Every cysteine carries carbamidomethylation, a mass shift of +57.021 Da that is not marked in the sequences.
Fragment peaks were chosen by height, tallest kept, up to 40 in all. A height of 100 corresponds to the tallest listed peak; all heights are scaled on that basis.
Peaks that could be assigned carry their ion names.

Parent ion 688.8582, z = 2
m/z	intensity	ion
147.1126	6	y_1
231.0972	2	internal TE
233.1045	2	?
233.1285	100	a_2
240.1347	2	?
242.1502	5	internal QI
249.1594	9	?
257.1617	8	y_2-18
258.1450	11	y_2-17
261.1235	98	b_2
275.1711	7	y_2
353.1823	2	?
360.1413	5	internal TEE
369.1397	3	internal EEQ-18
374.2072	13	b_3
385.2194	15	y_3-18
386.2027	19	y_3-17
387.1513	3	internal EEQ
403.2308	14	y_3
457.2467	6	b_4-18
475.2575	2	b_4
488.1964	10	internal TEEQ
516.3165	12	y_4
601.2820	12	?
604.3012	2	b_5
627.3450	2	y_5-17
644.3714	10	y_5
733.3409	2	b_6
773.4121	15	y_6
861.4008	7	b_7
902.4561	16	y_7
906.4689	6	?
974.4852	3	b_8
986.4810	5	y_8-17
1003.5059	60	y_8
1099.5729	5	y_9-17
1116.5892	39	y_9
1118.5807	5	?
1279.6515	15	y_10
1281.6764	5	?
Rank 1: PYLTEEQIQQK [0.50]; else PYITEEQIQQK [0.50]
These differ only by I and L, which have the same mass.
Precursor neutral mass: 1375.702 Da

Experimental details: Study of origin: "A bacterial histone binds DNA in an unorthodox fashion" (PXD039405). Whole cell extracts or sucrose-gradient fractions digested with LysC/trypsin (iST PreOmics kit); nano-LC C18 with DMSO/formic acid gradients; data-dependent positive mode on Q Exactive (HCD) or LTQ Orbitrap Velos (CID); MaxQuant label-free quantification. Sample details: organism: Bdellovibrio bacteriovorus; material: cells; extract: whole cell extract; method: Q Exactive, HCD, 120 min gradient. Cleaved with trypsin. Peptides were fragmented with HCD.